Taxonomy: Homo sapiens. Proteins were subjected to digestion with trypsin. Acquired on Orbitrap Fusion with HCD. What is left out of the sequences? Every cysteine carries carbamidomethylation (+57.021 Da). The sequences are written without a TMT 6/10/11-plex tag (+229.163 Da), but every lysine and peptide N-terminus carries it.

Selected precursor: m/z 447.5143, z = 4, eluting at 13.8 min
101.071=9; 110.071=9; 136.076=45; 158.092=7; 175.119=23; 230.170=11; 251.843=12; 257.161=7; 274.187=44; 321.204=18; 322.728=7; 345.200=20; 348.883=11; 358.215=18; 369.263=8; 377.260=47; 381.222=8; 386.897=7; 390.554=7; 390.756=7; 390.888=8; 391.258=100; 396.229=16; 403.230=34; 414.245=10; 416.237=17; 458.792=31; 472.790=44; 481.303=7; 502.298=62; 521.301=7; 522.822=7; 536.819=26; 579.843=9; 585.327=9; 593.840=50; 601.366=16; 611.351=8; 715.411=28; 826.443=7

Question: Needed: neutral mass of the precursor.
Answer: 1786.028 Da, i.e. (m/z − 1.00728) × 4.

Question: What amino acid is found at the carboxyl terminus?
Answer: Arginine, written R.

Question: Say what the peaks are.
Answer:
- imm(Q), 101.07
- imm(H), 110.07
- imm(Y), 136.08
- y1-NH3, 158.09
- y1, 175.12
- intact tag, 230.17
- y2-NH3, 257.16
- y2, 274.19
- b2^2, 322.73
- b3^2, 391.26
- b6^3, 396.23
- y3, 403.23
- b4^2, 472.79
- y4, 502.30
- b5^2, 536.82
- b6-NH3^2, 585.33
- b6^2, 593.84
- y5, 601.37
- y6, 715.41
- y7-NH3, 826.44

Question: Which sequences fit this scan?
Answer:
1. KGHYQNVVEVR - 0.99

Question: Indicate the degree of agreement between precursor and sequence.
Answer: The error is +1.4 ppm relative to the theoretical m/z of 447.5137.

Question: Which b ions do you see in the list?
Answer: b2, b3, b4, b5 and b6.

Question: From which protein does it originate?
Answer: Semenogelin-1 (SEMG1, P04279), residues 217 to 227.